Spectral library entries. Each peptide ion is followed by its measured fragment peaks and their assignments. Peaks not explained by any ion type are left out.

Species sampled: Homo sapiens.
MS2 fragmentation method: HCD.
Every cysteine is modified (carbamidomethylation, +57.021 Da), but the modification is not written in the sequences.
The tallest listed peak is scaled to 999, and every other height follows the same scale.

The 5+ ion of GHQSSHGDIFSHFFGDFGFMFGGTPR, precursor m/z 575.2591
MZ = 110.071, h = 71, id = H immonium
MZ = 120.081, h = 999, id = F immonium
MZ = 167.092, h = 23, id = a2
MZ = 175.119, h = 26, id = y1
MZ = 177.102, h = 26, id = int FG-CO
MZ = 195.087, h = 95, id = b2
MZ = 205.097, h = 28, id = int FG
MZ = 255.145, h = 111, id = y2-NH3
MZ = 272.171, h = 44, id = y2
MZ = 317.669, h = 46, id = y6²⁺
MZ = 323.146, h = 30, id = b3
MZ = 403.661, h = 32, id = b8²⁺
MZ = 412.229, h = 28, id = y4-H2O
MZ = 430.240, h = 106, id = y4
MZ = 469.252, h = 41, id = y5-H2O
MZ = 487.261, h = 595, id = y5
MZ = 586.253, h = 109, id = b16³⁺
MZ = 634.330, h = 390, id = y6
MZ = 636.778, h = 25, id = b12-H2O²⁺
MZ = 645.783, h = 39, id = b12²⁺
MZ = 654.283, h = 52, id = b18³⁺
MZ = 719.316, h = 46, id = b13²⁺
MZ = 765.369, h = 58, id = y7
MZ = 792.851, h = 30, id = b14²⁺
MZ = 806.315, h = 29, id = b8
MZ = 878.875, h = 147, id = b16²⁺
MZ = 952.413, h = 30, id = b17²⁺
MZ = 971.913, h = 32, id = b18-H2O²⁺
MZ = 980.920, h = 249, id = b18²⁺
MZ = 1054.454, h = 42, id = b19²⁺
MZ = 1066.465, h = 25, id = b10
ID confidence: very high, 99%